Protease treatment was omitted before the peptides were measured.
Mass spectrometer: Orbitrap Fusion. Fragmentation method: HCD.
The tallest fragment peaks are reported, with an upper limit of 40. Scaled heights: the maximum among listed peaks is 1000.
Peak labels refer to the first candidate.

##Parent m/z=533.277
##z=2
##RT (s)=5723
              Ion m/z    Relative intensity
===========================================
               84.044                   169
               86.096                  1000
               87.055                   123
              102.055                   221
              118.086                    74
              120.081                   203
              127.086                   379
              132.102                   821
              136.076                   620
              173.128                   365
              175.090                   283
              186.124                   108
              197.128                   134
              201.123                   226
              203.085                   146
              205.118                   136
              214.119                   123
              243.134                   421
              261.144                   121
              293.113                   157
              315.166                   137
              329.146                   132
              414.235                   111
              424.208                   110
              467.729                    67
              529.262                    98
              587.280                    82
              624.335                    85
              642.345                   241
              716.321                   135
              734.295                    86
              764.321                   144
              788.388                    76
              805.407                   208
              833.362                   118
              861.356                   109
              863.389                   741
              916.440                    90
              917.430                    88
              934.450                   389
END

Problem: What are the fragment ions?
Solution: {"132.102": "y1 +L", "261.144": "y2 +E", "424.208": "y3 +Y", "201.123": "b2 +SL", "315.166": "b3 +N", "414.235": "b4 +V", "529.262": "b5 +D", "642.345": "b6 +L", "805.407": "b7 +Y", "934.450": "b8 +E", "243.134": "y2-H2O", "624.335": "b6-H2O", "788.388": "b7-NH3", "916.440": "b8-H2O", "917.430": "b8-NH3", "173.128": "a2", "186.124": "int(NV-CO)", "214.119": "int(NV)", "293.113": "int(YE)", "329.146": "int(NVD)", "84.044": "immonium E-H2O", "86.096": "immonium L/I", "87.055": "immonium N", "102.055": "immonium E", "136.076": "immonium Y"}

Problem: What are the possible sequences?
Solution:
* SLNVDLYEL [99%]

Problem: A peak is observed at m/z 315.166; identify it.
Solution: You are looking at b3 at m/z 315.166, which corresponds to the first 3 residues (SLN), charge 1+.

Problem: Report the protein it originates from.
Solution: Serine/threonine-protein kinase LATS2 (LATS2, Q9NRM7), residues 354 to 362.